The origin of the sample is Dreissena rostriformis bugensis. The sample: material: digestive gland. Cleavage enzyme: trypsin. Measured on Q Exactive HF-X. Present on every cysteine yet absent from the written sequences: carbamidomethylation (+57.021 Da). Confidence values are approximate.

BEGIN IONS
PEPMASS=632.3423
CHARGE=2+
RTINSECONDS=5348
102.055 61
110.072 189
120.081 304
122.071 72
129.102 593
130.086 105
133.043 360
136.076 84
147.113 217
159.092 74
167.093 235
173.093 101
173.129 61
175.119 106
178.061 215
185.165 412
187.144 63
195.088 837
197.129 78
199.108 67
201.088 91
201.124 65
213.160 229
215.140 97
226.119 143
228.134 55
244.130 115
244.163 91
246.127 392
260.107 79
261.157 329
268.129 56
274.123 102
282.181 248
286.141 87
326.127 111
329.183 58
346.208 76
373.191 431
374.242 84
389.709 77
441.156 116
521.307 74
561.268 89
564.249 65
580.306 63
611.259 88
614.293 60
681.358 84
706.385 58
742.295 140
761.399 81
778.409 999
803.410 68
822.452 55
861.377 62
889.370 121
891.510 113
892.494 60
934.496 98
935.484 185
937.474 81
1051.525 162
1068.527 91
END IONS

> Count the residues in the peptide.
The peptide is 11 residues long.

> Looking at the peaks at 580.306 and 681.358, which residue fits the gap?
The spacing of 101.052 matches threonine (T), whose residue mass is 101.048.

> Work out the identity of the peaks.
{"147.113": "y1", "346.208": "y3", "580.306": "y5", "681.358": "y6", "778.409": "y7", "389.709": "y7²⁺", "1051.525": "y9", "213.160": "b2", "373.191": "b3", "129.102": "y1-H2O", "130.086": "y1-NH3", "201.124": "y2-NH3", "329.183": "y3-NH3", "185.165": "a2", "268.129": "int PTS-H2O", "286.141": "int PTS", "561.268": "int PTSFQ", "120.081": "imm(F)", "133.043": "imm(C(cam))"}

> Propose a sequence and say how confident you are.
1. LVCIPTSFQAK, secure, 99%

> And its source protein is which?
ribose-5-phosphate isomerase (DPMN_160415, A0A9D4EMR7, Dreissena polymorpha), residues 52 to 62.

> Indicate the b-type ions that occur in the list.
b2 and b3.

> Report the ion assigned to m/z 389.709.
The peak at m/z 389.709 is the ion y7²⁺, which here means the last 7 residues (PTSFQAK), charge 2+.